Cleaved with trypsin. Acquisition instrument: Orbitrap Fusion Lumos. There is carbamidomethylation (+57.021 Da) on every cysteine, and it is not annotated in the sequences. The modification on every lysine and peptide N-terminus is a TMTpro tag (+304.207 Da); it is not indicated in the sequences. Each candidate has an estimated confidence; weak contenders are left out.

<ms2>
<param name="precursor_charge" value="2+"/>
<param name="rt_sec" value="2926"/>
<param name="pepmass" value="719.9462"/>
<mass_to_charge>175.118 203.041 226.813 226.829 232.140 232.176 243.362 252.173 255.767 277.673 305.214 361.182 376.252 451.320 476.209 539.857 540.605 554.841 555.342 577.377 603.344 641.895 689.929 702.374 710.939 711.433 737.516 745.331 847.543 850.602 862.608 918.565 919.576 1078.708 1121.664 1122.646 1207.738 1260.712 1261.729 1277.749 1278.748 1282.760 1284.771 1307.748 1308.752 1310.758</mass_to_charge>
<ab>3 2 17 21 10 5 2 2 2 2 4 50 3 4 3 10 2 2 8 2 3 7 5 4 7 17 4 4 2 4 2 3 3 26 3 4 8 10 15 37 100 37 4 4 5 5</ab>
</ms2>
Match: KLLDEGR, probability 99%
Modifications: only the fixed ones
Molecular formula: C51[13C]14H113N13[15N]4O18
Share of listed intensity explained: 31%
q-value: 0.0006
Observed mass: 1437.878 Da
Peak labels: 175.118 y1; 232.140 y2; 305.214 whole tag; 361.182 y3; 476.209 y4; 539.857 b4^2; 702.374 y6; 710.939 precursor-H2O^2; 711.433 precursor-NH3^2; 737.516 b1; 850.602 b2; 1078.708 b4; 1207.738 b5